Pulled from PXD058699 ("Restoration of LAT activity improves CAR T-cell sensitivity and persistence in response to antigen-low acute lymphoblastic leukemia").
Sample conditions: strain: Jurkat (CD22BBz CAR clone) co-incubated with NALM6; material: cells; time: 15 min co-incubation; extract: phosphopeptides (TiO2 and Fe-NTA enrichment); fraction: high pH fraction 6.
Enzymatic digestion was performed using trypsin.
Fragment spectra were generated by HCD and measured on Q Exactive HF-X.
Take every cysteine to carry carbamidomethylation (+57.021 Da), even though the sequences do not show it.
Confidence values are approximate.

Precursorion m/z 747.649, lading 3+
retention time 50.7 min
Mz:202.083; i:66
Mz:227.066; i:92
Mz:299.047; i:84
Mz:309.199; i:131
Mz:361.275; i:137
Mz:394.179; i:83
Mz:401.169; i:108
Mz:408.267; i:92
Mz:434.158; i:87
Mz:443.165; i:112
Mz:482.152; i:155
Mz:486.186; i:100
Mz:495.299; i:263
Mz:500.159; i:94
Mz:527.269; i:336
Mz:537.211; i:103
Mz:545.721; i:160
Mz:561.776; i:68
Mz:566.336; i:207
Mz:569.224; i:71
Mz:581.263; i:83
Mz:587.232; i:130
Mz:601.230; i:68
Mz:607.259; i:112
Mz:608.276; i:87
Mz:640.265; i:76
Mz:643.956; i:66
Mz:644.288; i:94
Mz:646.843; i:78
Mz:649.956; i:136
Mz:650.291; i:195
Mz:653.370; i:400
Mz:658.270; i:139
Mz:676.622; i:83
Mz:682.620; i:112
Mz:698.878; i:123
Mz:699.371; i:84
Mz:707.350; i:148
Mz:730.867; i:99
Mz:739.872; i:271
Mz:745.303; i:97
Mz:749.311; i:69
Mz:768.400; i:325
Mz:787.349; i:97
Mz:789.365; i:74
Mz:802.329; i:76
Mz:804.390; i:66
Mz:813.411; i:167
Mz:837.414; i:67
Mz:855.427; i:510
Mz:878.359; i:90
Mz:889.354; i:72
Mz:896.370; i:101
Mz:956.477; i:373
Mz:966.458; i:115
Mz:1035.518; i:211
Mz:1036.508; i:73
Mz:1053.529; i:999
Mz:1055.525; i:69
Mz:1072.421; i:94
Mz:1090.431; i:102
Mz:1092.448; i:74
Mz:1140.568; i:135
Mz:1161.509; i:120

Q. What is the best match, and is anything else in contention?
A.
  MS(+79.97)PMGTASGSNSPTSDSASVQR(+6.02) 0.95

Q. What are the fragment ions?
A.
202.083,int(SN)
299.047,b2+
309.199,y2+
401.169,int(PTSD)
408.267,y3+
486.186,b5-H3PO4+
495.299,y4+
527.269,y10++
561.776,y11-H2O++
566.336,y5+
587.232,b6-H3PO4+
653.370,y6+
658.270,b7-H3PO4+
745.303,b8-H3PO4+
768.400,y7+
802.329,b9-H3PO4+
837.414,y8-H2O+
855.427,y8+
889.354,b10-H3PO4+
956.477,y9+
1035.518,y10-H2O+
1036.508,y10-NH3+
1053.529,y10+
1090.431,b12-H3PO4+
1140.568,y11+

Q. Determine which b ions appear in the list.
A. b2.

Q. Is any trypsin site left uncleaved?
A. It has none.